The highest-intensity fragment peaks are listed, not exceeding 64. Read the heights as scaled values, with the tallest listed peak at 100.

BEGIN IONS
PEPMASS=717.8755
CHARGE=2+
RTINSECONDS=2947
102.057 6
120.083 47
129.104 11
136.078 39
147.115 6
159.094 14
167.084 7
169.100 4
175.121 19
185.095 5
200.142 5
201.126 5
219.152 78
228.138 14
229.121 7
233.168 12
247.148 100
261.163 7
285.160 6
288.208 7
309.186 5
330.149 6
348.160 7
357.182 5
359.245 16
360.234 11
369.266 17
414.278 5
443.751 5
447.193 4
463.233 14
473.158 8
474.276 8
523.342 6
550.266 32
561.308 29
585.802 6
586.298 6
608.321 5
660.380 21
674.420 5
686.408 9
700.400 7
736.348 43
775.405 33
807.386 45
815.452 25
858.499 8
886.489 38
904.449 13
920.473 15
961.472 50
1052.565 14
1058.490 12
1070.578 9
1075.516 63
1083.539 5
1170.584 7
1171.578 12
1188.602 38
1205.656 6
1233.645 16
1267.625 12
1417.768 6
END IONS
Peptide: VFLNGEDVSDAIR, 99%
Modified residues: none; Explained intensity: 57%; Bonds covered: 11 of 12; Protein: Cytidylate kinase (cmk, A0A1D2LVR7); Organism: Brochothrix thermosphacta; Order not shown by the fragments: V1-F2
Explained peaks:
E immonium 102.057
F immonium 120.083
y1 175.121
LN-28 internal 200.142
a2 219.152
LN internal 228.138
FL-28 internal 233.168
b2 247.148
FL internal 261.163
LNG internal 285.160
y2 288.208
y3 359.245
b3 360.234
b4 474.276
y5 561.308
y11-18^2 585.802
y11-18^2 isotope 586.298
y6 660.380
y7 775.405
y8 904.449
b9 961.472
b10-18 1058.490
y10 1075.516
y11-18 1170.584
y11-17 1171.578
y11 1188.602

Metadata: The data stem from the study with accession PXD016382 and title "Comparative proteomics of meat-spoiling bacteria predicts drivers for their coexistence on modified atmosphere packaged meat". Conditions of this sample: material: bacterial cells; medium: meat simulation medium; time: exponential growth phase. Protease: trypsin. Instrument used: Q Exactive HF-X. Fragmentation used: HCD.